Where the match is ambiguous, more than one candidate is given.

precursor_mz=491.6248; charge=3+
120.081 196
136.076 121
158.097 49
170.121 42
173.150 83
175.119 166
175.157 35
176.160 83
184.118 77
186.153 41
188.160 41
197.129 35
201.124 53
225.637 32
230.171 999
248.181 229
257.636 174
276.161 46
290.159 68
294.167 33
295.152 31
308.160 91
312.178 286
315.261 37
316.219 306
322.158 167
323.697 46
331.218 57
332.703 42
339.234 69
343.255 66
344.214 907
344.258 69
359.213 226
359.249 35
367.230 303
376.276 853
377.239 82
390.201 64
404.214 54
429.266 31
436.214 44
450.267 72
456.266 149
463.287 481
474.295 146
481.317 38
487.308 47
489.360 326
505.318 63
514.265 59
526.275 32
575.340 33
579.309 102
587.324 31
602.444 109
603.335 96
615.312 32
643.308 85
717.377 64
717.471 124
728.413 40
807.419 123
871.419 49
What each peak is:
  184.118 b1++
  230.171 cleaved tag
  257.636 b2++
  322.158 b3++
  339.234 a1
  359.249 y1-NH3
  367.230 b1
  376.276 y1
  436.214 b5++
  450.267 b2-CH4SO
  489.360 y2
  514.265 b2
  579.309 b3-CH4SO
  602.444 y3
  615.312 a3
  643.308 b3
  717.471 y4
  807.419 b5-CH4SO
  871.419 b5
Putative peptide: (tmt)-HM(ox)EIDIIK(tmt) (very strong, 99%)
Mods: a TMT 6/10/11-plex tag on the N-terminus, oxidation on M2 and a TMT 6/10/11-plex tag on K8
Chemical formula: C60[13C]8H115N13[15N]2O18S
Calculated mass: 1471.8474 Da
Precursor error: +3.5 ppm
Share of listed intensity explained: 43%
Cleavages seen: 7 of 7
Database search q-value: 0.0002
Protein's organism: Mus musculus
Measured neutral mass: 1471.853 Da
Order not fixed by the main ion series: none

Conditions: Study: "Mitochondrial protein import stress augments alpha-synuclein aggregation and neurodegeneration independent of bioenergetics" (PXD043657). The material is from Mus musculus. Recorded for this sample: material: spinal cord, Triton X-100 insoluble fraction; extract: 0.5% Triton X-100 insoluble fraction. Protease used: trypsin. What were the spectra measured on? Orbitrap Fusion Lumos.